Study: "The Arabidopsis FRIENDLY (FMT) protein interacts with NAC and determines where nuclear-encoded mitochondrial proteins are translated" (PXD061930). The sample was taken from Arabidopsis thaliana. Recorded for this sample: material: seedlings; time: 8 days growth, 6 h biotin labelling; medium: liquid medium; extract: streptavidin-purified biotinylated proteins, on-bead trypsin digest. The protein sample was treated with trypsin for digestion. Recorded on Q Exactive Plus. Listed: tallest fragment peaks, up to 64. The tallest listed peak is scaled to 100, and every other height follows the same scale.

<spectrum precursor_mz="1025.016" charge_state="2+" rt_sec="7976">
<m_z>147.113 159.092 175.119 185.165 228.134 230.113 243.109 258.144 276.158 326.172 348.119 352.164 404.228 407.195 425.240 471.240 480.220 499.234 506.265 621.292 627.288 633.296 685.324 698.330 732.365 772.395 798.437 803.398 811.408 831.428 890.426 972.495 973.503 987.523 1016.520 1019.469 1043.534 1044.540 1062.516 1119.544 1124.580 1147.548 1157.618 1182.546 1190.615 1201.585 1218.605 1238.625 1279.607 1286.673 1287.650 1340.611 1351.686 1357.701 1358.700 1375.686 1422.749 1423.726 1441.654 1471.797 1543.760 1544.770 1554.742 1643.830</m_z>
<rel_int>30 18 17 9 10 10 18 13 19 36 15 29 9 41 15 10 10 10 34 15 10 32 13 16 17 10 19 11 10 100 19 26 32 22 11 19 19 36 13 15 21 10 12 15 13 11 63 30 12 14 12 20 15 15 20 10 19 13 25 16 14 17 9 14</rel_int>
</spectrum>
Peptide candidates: {"FGFFQAINHGVPLDVMEK": "firm, 99%"}
Modified residues: none
Elemental formula: C96H141N23O25S
Monoisotopic mass: 2048.0190 Da
Bond coverage: 14 of 17
Measured neutral mass: 2048.017 Da
Annotation:
* 831.428 = y7+
* 1218.605 = b11+
* 407.195 = y3+
* 326.172 = PLD internal
* 506.265 = y4+
* 147.113 = y1+
* 1238.625 = y11+
* 352.164 = b3+
* 987.523 = y9+
* 1124.580 = y10+
* 276.158 = y2+
* 1422.749 = y13+
* 1544.770 = b14+ M+1
* 698.330 = b6+
* 1119.544 = b10+
* 621.292 = y5+
* 425.240 = VPLD internal
* 1351.686 = y12+
* 1543.760 = b14+
* 1190.615 = a11+
* 685.324 = PLDVME internal
* 1062.516 = b9+
* 258.144 = y2-H2O+
* 1201.585 = b11-NH3+
* 1016.520 = precursor-NH3++
* 471.240 = a4+
* 772.395 = b14++
* 499.234 = b4+
* 811.408 = b7+
* 228.134 = IN internal
* 627.288 = b5+